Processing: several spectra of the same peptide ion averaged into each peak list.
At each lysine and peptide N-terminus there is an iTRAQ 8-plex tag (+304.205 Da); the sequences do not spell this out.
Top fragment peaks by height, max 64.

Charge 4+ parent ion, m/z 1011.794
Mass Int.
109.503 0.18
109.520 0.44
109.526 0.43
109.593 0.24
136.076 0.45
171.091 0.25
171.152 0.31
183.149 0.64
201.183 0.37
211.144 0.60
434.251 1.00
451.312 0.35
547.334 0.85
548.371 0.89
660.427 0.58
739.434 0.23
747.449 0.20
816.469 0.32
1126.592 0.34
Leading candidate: ELLSSYEFNGDDIPIISGSALLAVETLTENPK - probable
Explained intensity: 72%
Source protein: Elongation factor Tu, chloroplastic (TUFA, P17745)
Residues: 223-254
Residues whose order the peaks leave open: S5-E7, F8-A20, L21-N30
Assignments:
ion	m/z
y1	451.312
y2	548.371
y12^2	816.469
b1	434.251
b2	547.334
b3	660.427
b4	747.449
b7	1126.592
IP-CO internal	183.149
IP internal	211.144
Imm-Y	136.076

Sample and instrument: Sample origin: Arabidopsis thaliana. Peptides were fragmented with HCD.